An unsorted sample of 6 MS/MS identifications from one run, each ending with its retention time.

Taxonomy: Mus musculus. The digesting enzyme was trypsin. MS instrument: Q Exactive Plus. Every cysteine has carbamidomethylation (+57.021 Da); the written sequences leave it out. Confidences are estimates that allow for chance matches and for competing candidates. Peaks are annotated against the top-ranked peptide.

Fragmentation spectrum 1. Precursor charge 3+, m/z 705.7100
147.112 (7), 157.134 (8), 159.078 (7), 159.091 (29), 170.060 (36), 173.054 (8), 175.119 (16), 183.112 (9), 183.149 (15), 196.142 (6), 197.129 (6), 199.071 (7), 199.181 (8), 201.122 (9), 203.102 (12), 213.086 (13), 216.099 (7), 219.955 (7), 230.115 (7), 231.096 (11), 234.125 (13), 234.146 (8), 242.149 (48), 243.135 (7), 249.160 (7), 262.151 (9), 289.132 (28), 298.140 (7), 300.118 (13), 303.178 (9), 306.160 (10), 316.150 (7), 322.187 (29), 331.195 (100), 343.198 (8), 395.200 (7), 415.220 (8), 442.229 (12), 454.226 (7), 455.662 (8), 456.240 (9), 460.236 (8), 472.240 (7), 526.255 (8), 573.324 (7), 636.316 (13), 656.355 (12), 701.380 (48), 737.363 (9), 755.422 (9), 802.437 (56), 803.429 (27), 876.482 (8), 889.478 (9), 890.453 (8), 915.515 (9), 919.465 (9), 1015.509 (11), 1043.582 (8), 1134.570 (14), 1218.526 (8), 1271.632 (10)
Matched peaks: 147.112 (y1), 230.115 (internal TGA), 234.146 (y2), 242.149 (b2), 298.140 (internal DSL-H2O), 316.150 (internal DSL), 331.195 (y3), 343.198 (internal QLT), 415.220 (internal VDSL), 442.229 (y4-H2O), 456.240 (b4), 460.236 (y4), 526.255 (b5-NH3), 573.324 (y5), 656.355 (b6), 701.380 (y7), 755.422 (b7), 802.437 (y8), 915.515 (y9), 1043.582 (y10)
Candidate: LQVDSLVTESQLTGALEPSK
Posterior probability: 99%
Recorded at 129.6 min

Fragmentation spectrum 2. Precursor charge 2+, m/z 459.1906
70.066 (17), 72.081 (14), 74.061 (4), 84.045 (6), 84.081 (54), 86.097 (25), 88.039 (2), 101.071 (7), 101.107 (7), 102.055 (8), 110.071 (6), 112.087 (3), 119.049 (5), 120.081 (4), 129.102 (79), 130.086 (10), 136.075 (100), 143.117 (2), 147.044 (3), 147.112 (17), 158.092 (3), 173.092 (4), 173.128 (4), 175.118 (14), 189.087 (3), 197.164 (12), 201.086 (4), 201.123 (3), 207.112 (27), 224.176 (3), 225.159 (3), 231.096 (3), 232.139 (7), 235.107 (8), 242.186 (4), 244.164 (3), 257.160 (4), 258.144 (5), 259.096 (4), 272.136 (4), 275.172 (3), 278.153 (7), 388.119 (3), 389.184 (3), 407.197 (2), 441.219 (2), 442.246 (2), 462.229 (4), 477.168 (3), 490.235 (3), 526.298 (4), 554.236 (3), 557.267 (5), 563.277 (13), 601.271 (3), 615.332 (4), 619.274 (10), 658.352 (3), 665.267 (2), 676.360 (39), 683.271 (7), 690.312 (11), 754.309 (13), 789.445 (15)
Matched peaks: 84.045 (imm E-H2O), 84.081 (imm K-NH3), 101.107 (imm K), 102.055 (imm E), 129.102 (y1-H2O), 130.086 (y1-NH3), 136.075 (imm Y), 147.112 (y1), 207.112 (a2), 235.107 (b2), 278.153 (y2), 389.184 (y3-H2O), 407.197 (y3), 477.168 (internal AEM(ox)E), 490.235 (y4-CH4SO), 619.274 (y5-CH4SO), 665.267 (y5-H2O), 683.271 (y5), 690.312 (y6-CH4SO), 754.309 (y6)
Candidate: YAEM(ox)EMK
Posterior probability: 99%
Recorded at 27.9 min

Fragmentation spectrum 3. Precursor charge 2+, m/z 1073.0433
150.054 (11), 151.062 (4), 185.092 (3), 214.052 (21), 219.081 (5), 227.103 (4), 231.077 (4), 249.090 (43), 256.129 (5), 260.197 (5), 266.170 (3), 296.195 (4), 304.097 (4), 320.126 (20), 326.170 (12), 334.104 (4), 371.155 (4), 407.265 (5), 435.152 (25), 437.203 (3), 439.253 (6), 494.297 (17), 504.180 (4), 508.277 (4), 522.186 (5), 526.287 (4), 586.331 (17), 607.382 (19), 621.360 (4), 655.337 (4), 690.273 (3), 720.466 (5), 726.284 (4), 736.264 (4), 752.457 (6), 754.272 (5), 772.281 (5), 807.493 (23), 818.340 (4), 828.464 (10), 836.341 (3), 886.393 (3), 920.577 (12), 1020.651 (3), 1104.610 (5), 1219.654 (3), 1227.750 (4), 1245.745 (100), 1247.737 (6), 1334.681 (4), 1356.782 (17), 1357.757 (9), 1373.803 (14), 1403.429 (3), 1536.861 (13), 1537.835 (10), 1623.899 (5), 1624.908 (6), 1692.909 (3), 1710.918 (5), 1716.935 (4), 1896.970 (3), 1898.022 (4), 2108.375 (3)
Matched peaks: 185.092 (b2-CH4SO), 219.081 (internal M(ox)A), 227.103 (internal PE), 231.077 (b2-H2O), 249.090 (b2), 256.129 (b3-CH4SO), 260.197 (y2), 320.126 (b3), 326.170 (internal PEV), 334.104 (internal M(ox)AD), 371.155 (b4-CH4SO), 407.265 (y3), 435.152 (b4), 439.253 (internal PEVI), 494.297 (y4), 504.180 (b5-H2O), 522.186 (b5), 526.287 (internal PEVIS), 607.382 (y5), 720.466 (y6), 754.272 (b7-H2O), 772.281 (b7), 807.493 (y7), 836.341 (b8-CH4SO), 920.577 (y8), 1245.745 (y11), 1356.782 (y12-NH3), 1373.803 (y12), 1536.861 (y13), 1623.899 (y14), 1624.908 (y14 M+1), 1692.909 (y15-H2O), 1710.918 (y15)
Candidate: TM(ox)ADSSYQPEVISILSFLK
Posterior probability: 99%
Recorded at 163.1 min

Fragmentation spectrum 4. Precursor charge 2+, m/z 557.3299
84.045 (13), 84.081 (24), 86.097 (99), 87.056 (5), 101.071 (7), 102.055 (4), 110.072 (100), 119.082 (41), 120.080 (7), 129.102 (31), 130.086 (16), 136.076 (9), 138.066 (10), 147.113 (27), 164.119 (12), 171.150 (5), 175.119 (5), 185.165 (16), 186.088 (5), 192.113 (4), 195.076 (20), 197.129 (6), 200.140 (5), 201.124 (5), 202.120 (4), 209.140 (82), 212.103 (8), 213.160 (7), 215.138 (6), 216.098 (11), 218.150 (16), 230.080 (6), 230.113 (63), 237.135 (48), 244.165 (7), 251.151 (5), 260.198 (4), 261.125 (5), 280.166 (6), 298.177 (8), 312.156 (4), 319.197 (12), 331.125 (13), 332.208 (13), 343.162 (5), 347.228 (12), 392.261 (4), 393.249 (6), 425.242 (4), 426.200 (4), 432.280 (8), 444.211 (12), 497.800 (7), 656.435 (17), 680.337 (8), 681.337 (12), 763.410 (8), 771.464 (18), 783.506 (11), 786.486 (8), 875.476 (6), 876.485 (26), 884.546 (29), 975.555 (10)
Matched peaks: 84.045 (imm Q-NH3), 84.081 (imm K-NH3), 86.097 (imm L/I), 101.071 (imm Q), 129.102 (y1-H2O), 130.086 (y1-NH3), 147.113 (y1), 202.120 (a2), 212.103 (b2-H2O), 230.113 (b2), 260.198 (y2), 280.166 (internal PLS-H2O), 298.177 (internal PLS), 312.156 (internal DVP), 347.228 (y3), 425.242 (internal IDVP), 497.800 (y9-H2O++), 656.435 (y6), 771.464 (y7), 884.546 (y8)
Candidate: TQIDVPLSLK
Posterior probability: 99%
Recorded at 101.3 min

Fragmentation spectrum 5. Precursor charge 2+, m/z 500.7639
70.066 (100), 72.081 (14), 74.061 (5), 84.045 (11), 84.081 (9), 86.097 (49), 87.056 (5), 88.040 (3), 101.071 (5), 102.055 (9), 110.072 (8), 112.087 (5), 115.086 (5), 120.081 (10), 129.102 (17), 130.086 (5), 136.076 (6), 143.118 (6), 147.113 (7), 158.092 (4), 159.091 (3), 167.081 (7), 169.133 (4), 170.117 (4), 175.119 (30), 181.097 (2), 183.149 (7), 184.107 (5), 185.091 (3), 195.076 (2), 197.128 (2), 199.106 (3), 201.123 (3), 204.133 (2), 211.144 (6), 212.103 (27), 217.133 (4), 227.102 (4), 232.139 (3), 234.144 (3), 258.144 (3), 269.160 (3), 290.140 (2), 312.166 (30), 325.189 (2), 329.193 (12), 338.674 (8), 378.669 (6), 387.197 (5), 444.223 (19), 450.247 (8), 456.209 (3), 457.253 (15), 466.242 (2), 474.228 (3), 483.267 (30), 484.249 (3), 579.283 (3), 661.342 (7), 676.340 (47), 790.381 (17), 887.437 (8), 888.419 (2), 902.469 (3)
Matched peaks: 70.066 (imm P), 84.045 (imm E-H2O), 86.097 (imm L/I), 87.056 (imm N), 101.071 (imm Q), 102.055 (imm E), 112.087 (imm R-NH3), 120.081 (imm F), 158.092 (y1-NH3), 175.119 (y1), 183.149 (a2), 184.107 (internal PN-CO), 199.106 (internal PE-CO), 211.144 (b2), 212.103 (internal PN), 227.102 (internal PE), 325.189 (b3), 338.674 (y5++), 444.223 (y7++), 450.247 (y3), 579.283 (y4), 676.340 (y5), 790.381 (y6), 887.437 (y7)
Candidate: IPNPEFQR
Posterior probability: 99%
Recorded at 55.1 min

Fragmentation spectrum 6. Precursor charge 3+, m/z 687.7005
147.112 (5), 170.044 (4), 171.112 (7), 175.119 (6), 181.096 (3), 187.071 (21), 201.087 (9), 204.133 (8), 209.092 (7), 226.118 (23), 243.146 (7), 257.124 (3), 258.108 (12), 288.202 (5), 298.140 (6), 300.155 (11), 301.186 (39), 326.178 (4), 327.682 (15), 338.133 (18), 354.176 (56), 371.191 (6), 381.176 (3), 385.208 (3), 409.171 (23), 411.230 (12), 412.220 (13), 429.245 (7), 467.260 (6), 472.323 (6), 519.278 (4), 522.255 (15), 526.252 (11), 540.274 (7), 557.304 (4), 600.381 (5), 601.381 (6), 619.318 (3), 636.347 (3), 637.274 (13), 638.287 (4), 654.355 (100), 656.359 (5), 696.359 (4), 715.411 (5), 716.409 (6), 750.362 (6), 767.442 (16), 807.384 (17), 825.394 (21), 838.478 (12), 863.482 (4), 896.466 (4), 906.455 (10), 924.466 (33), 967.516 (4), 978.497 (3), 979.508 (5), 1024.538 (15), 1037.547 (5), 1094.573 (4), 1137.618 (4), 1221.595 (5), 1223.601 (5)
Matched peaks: 147.112 (y1), 171.112 (internal LG), 187.071 (internal GE), 201.087 (internal EA), 204.133 (y2), 209.092 (b2-H2O), 226.118 (internal PQ), 257.124 (internal QQ), 258.108 (internal GEA), 298.140 (internal PEA), 300.155 (internal ALD), 301.186 (y3), 327.682 (y6++), 338.133 (b3-H2O), 354.176 (internal PQQ), 371.191 (internal LGEA), 385.208 (internal DLGV), 409.171 (b4-H2O), 411.230 (y8-NH3++), 412.220 (y4-NH3), 429.245 (y4), 467.260 (internal LPQQ), 522.255 (b5-H2O), 526.252 (internal PEALD), 557.304 (y5), 637.274 (b6-H2O), 654.355 (y6), 750.362 (b7-H2O), 767.442 (y7), 807.384 (b8-H2O), 825.394 (b8), 838.478 (y8), 896.466 (a9), 906.455 (b9-H2O), 924.466 (b9), 967.516 (y9), 1024.538 (y10), 1037.547 (b10), 1094.573 (b11), 1137.618 (y11), 1223.601 (b12)
Candidate: EPEALDLGVLGEALPQQPGK
Posterior probability: 99%
Recorded at 140.5 min